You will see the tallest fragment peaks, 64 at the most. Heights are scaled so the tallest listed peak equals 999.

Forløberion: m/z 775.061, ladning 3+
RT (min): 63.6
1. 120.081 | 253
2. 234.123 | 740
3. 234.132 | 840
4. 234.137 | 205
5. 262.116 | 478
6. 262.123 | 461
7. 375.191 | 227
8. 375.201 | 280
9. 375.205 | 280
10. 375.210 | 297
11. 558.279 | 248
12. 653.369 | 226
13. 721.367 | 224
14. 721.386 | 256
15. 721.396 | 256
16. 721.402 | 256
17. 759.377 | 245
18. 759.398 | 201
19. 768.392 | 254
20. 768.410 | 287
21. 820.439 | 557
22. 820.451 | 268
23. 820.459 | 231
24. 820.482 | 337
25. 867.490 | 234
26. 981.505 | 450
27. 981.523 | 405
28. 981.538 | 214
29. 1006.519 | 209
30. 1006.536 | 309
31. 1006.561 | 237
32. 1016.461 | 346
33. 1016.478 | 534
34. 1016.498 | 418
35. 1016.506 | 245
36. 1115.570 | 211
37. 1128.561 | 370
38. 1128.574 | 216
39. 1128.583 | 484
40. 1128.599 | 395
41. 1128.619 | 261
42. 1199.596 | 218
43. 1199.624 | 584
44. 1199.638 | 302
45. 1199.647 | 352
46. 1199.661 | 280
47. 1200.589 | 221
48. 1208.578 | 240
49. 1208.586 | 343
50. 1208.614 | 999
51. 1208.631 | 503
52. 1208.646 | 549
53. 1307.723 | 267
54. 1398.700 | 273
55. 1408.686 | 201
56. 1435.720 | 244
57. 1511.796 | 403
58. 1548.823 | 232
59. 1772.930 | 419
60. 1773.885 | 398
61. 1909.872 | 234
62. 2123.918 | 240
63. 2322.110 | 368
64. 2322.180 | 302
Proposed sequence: NFQQQLQEVDSSVVAFEINK
Match confidence: 0.90
Calculated mass: 2322.1492 Da; Bond coverage: 7 of 19; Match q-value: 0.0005
Peak assignments:
1. 120.081 | 253 Imm-F
2. 234.123 | 740 a2
3. 234.132 | 840 none
4. 234.137 | 205 none
5. 262.116 | 478 b2
6. 262.123 | 461 none
7. 375.191 | 227 none
8. 375.201 | 280 none
9. 375.205 | 280 none
10. 375.210 | 297 none
11. 558.279 | 248 none
12. 653.369 | 226 none
13. 721.367 | 224 none
14. 721.386 | 256 y6
15. 721.396 | 256 none
16. 721.402 | 256 none
17. 759.377 | 245 b6
18. 759.398 | 201 none
19. 768.392 | 254 none
20. 768.410 | 287 none
21. 820.439 | 557 none
22. 820.451 | 268 none
23. 820.459 | 231 y7
24. 820.482 | 337 none
25. 867.490 | 234 none
26. 981.505 | 450 none
27. 981.523 | 405 none
28. 981.538 | 214 none
29. 1006.519 | 209 none
30. 1006.536 | 309 none
31. 1006.561 | 237 y9
32. 1016.461 | 346 none
33. 1016.478 | 534 b8
34. 1016.498 | 418 none
35. 1016.506 | 245 none
36. 1115.570 | 211 none
37. 1128.561 | 370 none
38. 1128.574 | 216 none
39. 1128.583 | 484 none
40. 1128.599 | 395 none
41. 1128.619 | 261 none
42. 1199.596 | 218 none
43. 1199.624 | 584 none
44. 1199.638 | 302 none
45. 1199.647 | 352 none
46. 1199.661 | 280 none
47. 1200.589 | 221 none
48. 1208.578 | 240 none
49. 1208.586 | 343 none
50. 1208.614 | 999 y11
51. 1208.631 | 503 none
52. 1208.646 | 549 none
53. 1307.723 | 267 none
54. 1398.700 | 273 none
55. 1408.686 | 201 none
56. 1435.720 | 244 none
57. 1511.796 | 403 none
58. 1548.823 | 232 none
59. 1772.930 | 419 none
60. 1773.885 | 398 none
61. 1909.872 | 234 none
62. 2123.918 | 240 none
63. 2322.110 | 368 none
64. 2322.180 | 302 none

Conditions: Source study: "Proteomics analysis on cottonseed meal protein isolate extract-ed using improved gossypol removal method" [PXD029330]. The material is from Gossypium hirsutum. Sample details: material: cottonseed meal protein isolate; treatment: gossypol removal (phosphoric acid in ethanol). The protease here was trypsin. Spectrometer: TripleTOF 6600.